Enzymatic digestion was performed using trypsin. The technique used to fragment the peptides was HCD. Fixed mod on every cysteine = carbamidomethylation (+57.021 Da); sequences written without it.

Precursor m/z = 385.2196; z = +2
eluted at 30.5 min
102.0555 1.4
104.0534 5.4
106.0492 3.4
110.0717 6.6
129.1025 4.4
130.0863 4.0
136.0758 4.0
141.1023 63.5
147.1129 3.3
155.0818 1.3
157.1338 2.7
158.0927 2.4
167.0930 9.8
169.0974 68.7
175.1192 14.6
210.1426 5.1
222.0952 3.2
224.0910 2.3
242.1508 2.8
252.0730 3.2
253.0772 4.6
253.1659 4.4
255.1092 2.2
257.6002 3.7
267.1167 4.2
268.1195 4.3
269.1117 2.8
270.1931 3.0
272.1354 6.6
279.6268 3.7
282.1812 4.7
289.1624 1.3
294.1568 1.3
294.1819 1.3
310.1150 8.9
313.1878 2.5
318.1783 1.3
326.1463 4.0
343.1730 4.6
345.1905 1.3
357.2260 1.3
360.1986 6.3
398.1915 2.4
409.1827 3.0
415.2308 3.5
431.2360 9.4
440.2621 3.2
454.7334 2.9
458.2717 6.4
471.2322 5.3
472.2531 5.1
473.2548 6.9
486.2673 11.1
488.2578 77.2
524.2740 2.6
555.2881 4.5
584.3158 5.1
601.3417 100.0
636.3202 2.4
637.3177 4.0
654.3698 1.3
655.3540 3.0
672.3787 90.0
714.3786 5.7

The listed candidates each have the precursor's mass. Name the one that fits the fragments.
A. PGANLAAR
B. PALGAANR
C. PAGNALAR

B: PALGAANR.

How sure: 99%
Peak labels:
  175.1192 y1
  289.1624 y2
  360.1986 y3
  431.2360 y4
  488.2578 y5
  601.3417 y6
  672.3787 y7
  169.0974 b2
  282.1812 b3
  158.0927 y1-NH3
  272.1354 y2-NH3
  343.1730 y3-NH3
  471.2322 y5-NH3
  584.3158 y6-NH3
  655.3540 y7-NH3
  141.1023 a2
  242.1508 internal ALG
  313.1878 internal ALGA